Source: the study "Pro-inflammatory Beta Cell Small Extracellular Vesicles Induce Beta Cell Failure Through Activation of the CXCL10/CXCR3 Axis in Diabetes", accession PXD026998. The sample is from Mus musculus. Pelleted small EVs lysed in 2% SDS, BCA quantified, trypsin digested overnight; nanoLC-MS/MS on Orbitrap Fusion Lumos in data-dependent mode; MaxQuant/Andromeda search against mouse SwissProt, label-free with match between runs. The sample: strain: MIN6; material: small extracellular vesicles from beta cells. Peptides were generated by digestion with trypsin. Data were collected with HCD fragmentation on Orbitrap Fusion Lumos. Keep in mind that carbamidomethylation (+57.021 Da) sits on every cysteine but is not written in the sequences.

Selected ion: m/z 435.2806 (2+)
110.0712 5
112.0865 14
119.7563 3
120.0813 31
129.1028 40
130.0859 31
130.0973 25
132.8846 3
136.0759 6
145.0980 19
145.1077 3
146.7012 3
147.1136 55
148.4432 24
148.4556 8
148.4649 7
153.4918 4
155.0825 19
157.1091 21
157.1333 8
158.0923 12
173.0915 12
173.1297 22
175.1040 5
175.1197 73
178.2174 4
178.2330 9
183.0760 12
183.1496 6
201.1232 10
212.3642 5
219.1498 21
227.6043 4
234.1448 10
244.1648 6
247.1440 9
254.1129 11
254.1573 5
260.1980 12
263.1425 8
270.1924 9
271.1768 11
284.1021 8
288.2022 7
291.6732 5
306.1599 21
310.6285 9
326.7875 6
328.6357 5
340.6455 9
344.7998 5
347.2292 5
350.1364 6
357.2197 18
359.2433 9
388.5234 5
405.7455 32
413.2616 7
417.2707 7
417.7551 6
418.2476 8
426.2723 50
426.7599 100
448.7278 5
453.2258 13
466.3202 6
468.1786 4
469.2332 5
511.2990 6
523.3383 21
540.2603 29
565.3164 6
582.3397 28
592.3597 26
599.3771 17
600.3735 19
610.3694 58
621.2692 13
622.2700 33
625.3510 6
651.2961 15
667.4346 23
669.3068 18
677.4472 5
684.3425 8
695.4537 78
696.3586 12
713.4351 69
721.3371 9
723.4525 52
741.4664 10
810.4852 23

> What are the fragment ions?
  147.1136 y1
  260.1980 y2
  347.2292 y3
  600.3735 y6
  270.1924 b2
  466.3202 b4
  523.3383 b5
  610.3694 b6
  723.4525 b7
  129.1028 y1-H2O
  130.0859 y1-NH3
  695.4537 y7-H2O
  592.3597 b6-H2O
  426.2723 p-H2O²⁺
  112.0865 imm. R-NH3

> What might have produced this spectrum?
{"RIPVGSLK": 0.90}

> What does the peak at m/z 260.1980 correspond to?
mz=260.1980; ion=y2; description=the last 2 residues (LK), charge 1+

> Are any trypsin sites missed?
No cut occurred after R1, so the count is 1.

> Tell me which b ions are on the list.
b2, b4, b5, b6 and b7.

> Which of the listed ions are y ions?
y1, y2, y3 and y6.